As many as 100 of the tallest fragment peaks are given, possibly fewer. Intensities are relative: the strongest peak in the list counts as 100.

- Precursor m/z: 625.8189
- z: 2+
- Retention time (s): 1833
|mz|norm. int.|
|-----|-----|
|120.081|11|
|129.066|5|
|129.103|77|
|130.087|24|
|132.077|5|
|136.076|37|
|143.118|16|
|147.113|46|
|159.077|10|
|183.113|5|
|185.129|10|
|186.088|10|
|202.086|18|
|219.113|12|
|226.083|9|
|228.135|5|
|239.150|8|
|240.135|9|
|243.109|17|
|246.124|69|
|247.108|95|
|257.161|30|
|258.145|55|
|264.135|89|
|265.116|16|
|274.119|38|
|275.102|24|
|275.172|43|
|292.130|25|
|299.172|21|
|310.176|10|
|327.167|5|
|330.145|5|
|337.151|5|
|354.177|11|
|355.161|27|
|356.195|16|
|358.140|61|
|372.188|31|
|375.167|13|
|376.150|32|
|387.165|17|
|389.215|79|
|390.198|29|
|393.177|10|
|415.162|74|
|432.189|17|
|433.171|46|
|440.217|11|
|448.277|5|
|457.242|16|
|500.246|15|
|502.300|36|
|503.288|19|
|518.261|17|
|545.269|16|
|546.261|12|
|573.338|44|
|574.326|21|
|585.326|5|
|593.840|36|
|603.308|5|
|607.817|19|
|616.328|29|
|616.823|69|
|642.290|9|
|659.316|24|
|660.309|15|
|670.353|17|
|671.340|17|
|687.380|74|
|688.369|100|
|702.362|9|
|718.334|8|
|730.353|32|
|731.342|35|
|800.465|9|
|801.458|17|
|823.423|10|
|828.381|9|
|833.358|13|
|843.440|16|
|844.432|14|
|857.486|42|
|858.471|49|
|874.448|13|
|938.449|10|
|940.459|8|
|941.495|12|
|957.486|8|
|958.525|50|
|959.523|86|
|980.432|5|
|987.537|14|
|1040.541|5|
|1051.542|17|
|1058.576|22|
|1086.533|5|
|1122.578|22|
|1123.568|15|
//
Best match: QYTGINAIN(deam)QK
Estimated confidence: 45%
Other possibilities: QYTGINAINQK via the M+1 peak 40%
Fragment ions for the leading candidate:
y1: 147.113
y2: 275.172
y3: 390.198
y4: 503.288
y5: 574.326
y6: 688.369
y7: 801.458
y8: 858.471
y9: 959.523
y10: 1122.578
b2: 292.130
b3: 393.177
y1-H2O: 129.103
y1-NH3: 130.087
y2-H2O: 257.161
y2-NH3: 258.145
y3-H2O: 372.188
y6-NH3: 671.340
y9-H2O: 941.495
b2-H2O: 274.119
b2-NH3: 275.102
b3-H2O: 375.167
b3-NH3: 376.150
b4-H2O: 432.189
b4-NH3: 433.171
b5-H2O: 545.269
b5-NH3: 546.261
b6-H2O: 659.316
b6-NH3: 660.309
b7-H2O: 730.353
b7-NH3: 731.342
b8-H2O: 843.440
b8-NH3: 844.432
b10-H2O: 1086.533
a2: 264.135
parent-H2O^2: 616.823
int TG: 159.077
int AI: 185.129
int NA: 186.088
int IN: 228.135
int INA: 299.172
int GINA: 356.195
imm(Y): 136.076

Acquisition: Origin (species): Homo sapiens. Digestion of the proteins employed trypsin. For these spectra the fragmentation method was HCD.